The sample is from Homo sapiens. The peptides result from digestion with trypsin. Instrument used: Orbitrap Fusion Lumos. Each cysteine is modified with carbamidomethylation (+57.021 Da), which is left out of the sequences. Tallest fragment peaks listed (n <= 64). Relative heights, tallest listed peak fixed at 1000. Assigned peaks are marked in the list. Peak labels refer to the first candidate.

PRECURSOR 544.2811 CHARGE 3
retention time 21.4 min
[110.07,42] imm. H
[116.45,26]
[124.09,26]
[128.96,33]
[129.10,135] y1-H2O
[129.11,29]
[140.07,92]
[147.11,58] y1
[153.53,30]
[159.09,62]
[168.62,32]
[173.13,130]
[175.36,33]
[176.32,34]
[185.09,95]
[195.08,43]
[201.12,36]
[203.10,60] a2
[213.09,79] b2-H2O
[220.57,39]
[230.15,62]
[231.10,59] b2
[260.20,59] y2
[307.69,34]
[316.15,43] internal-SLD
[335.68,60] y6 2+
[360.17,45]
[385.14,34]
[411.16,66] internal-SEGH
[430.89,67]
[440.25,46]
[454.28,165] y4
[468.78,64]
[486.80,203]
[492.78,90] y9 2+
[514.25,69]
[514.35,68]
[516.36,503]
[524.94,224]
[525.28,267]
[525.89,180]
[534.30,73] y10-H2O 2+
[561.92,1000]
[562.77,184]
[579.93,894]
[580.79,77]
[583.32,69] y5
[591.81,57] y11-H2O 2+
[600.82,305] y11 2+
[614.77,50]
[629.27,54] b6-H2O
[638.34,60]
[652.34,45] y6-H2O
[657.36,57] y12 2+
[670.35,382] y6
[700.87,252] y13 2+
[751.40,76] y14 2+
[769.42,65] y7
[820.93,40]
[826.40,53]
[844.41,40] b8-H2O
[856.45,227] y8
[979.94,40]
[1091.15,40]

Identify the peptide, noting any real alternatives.
ETSLDTKSVSEGHLK - firm, 99%

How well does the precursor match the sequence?
The calculated m/z is 544.2809, so the error is +0.3 ppm.

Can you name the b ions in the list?
b2.

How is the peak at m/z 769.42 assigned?
The identity of the m/z 769.42 peak is y7: the last 7 residues (VSEGHLK), charge 1+.